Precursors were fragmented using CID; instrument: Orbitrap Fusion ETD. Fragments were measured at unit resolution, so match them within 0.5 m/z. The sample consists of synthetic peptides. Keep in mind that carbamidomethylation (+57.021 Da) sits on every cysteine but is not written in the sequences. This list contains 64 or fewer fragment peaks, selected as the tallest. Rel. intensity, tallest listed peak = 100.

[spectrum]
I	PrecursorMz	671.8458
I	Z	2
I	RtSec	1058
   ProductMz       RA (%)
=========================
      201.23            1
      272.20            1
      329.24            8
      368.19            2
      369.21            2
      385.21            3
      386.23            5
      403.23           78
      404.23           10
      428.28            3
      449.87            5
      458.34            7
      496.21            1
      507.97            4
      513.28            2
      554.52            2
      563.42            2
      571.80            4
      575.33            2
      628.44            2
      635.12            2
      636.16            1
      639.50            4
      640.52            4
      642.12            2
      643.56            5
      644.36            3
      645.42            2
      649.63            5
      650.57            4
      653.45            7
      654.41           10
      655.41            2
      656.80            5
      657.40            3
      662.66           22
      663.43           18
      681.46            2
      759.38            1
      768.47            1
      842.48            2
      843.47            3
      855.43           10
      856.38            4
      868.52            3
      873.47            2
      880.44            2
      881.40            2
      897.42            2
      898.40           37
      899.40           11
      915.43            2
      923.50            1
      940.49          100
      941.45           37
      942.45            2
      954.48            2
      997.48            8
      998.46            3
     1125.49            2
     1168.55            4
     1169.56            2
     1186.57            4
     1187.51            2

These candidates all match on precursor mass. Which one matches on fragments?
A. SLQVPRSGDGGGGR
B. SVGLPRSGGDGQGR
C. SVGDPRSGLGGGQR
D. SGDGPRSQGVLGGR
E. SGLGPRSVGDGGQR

It is A, SLQVPRSGDGGGGR. The counts of b and y ions that match are 17 for A, 2 for B, 3 for C, 6 for D and 3 for E.

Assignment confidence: 0.99
Ions assigned:
b3 329.24
y5-H2O 385.21
y5-NH3 386.23
y5 403.23
y5 M+1 404.23
b4 428.28
y10²⁺ 458.34
y11²⁺ 507.97
y12²⁺ 571.80
a6 653.45
parent-H2O²⁺ 662.66
b6 681.46
b7 768.47
y10-NH3 898.40
y10-NH3 M+1 899.40
b9 940.49
b9 M+1 941.45
y12-NH3 1125.49
b13 1168.55
b13 M+1 1169.56